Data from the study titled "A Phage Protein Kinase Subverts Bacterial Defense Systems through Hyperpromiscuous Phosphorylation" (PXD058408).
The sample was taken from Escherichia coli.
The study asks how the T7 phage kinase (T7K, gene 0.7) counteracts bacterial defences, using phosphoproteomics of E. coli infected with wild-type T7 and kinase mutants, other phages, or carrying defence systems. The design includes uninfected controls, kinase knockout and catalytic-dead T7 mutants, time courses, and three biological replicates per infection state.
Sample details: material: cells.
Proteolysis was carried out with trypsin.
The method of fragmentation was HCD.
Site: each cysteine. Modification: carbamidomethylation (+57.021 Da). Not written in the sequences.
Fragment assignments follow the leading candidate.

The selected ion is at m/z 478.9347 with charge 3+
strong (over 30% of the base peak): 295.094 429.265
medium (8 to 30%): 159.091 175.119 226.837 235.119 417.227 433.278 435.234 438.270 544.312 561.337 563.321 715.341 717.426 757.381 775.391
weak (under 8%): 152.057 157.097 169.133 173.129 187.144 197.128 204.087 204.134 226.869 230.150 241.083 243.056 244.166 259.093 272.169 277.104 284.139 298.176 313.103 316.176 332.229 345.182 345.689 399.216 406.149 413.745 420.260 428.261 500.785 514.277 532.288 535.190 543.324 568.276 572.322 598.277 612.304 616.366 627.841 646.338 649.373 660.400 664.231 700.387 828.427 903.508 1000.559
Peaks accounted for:
- 204.134: y2
- 332.229: y3
- 433.278: y4
- 561.337: y5
- 660.400: y6
- 717.426: y7
- 903.508: y8
- 1000.559: y9
- 500.785: y9^2+
- 649.373: y12^2+
- 235.119: b2
- 435.234: b4
- 532.288: b5
- 775.391: b7
- 543.324: y5-H2O
- 544.312: y5-NH3
- 272.169: y5-H2O^2+
- 316.176: b3-H2O
- 417.227: b4-H2O
- 514.277: b5-H2O
- 757.381: b7-H2O
- 298.176: internal PVT
- 159.091: Imm-W
Candidates, best first:
  HPVTPWGVQTKGK, probability 99%
Chemical formula: C66H103N19O17 | Calculated monoisotopic mass: 1433.7779 Da | Precursor mass error: +3.0 ppm | Bonds covered: 10 of 12 | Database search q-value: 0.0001 | Protein: Large ribosomal subunit protein uL2 (rplB, P60424) | Order not shown by the fragments: V3-T4, G12-K13